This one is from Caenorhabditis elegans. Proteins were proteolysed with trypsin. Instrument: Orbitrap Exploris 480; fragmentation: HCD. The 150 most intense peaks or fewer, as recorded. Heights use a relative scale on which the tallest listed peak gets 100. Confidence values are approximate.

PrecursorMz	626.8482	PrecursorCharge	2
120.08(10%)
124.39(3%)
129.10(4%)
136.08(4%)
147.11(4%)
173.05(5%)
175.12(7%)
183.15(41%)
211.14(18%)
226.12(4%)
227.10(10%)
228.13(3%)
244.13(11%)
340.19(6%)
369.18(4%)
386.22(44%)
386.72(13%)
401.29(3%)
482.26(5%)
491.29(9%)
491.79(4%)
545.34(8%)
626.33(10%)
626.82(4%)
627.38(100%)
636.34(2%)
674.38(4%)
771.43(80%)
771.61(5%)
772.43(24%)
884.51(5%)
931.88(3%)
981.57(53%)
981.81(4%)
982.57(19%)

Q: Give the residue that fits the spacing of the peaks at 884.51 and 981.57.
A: The spacing of 97.06 matches proline (P), whose residue mass is 97.05.

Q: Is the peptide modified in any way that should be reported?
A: Yes, deamidation on N1.

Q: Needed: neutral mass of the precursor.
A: 1251.682 Da = 2 × (m/z − 1.00728).

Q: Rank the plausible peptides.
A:
- N[+0.9840]GVPLPESVLAR - 98%

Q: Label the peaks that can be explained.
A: 173.05 [b2], 175.12 [y1], 183.15 [int PL-28], 211.14 [int PL], 227.10 [int PE], 244.13 [a3], 369.18 [b4], 386.22 [y7^2+], 386.72 [y7^2+ M+1], 482.26 [b5], 491.29 [y9^2+], 491.79 [y9^2+ M+1], 545.34 [y5], 674.38 [y6], 771.43 [y7], 772.43 [y7 M+1], 884.51 [y8], 981.57 [y9], 982.57 [y9 M+1]

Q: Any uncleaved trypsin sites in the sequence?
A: It has none.

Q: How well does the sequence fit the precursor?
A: Error -0.4 ppm vs. calculated m/z 626.8484.